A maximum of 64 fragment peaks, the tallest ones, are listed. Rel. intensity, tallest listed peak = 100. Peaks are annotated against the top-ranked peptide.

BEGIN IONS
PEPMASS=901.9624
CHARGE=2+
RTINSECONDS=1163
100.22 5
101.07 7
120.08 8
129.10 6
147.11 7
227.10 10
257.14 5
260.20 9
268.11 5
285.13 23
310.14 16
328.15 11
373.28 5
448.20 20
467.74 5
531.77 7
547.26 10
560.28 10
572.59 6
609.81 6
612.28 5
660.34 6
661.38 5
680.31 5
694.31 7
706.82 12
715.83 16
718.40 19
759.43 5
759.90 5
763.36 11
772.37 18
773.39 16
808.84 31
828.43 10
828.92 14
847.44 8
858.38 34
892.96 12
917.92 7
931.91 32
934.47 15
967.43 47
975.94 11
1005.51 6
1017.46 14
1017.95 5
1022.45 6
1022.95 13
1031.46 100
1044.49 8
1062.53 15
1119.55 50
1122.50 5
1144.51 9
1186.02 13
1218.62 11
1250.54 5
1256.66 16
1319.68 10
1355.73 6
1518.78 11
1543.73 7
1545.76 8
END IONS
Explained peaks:
m/z 147.11: y1 +K
m/z 260.20: y2 +L
m/z 373.28: y3 +L
m/z 759.43: y8
m/z 1256.66: y12
m/z 1355.73: y13 +V
m/z 1518.78: y14 +Y
m/z 759.90: y14(2+)
m/z 828.43: y15(2+) +H
m/z 285.13: b2 +FH
m/z 448.20: b3 +Y
m/z 547.26: b4 +V
m/z 1044.49: b8
m/z 715.83: b13(2+)
m/z 1543.73: b14 +L
m/z 772.37: b14(2+)
m/z 828.92: b15(2+) +L
m/z 129.10: y1-H2O
m/z 706.82: b13-H2O(2+)
m/z 763.36: b14-H2O(2+)
m/z 257.14: a2
m/z 892.96: parent-H2O(2+)
m/z 120.08: Imm-F
Leading candidate: FHYVPREDGGNGTLLK
Chance of being right: 0.99
Molecular formula: C81H123N23O24; Theoretical neutral mass: 1801.9111 Da; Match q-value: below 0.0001; Species: Akkermansia muciniphila; Order taken from the database: P5-D8, G9-T13
Likely co-fragmented peptide: NAEQQERHEQHGGDVFAQPETVGGASEGPFNKR/4 at m/z 902.42, with y5 661.38, y6 718.40, y7 847.44, y8 934.47, y9 1005.51, y10 1062.53, y11 1119.55, b9 1122.50, y12 1218.62, b10 1250.54, y13 1319.68, y15 1545.76

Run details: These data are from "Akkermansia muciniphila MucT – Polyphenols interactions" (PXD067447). Source organism: Akkermansia muciniphila ATCC BAA-835. Experimental condition: strain: MucT (ATCC BAA-835); material: cells; medium: basal medium; treatment: vehicle control; time: 21 h. Enzyme: trypsin. MS instrument: Orbitrap Exploris 480 | fragmentation: HCD.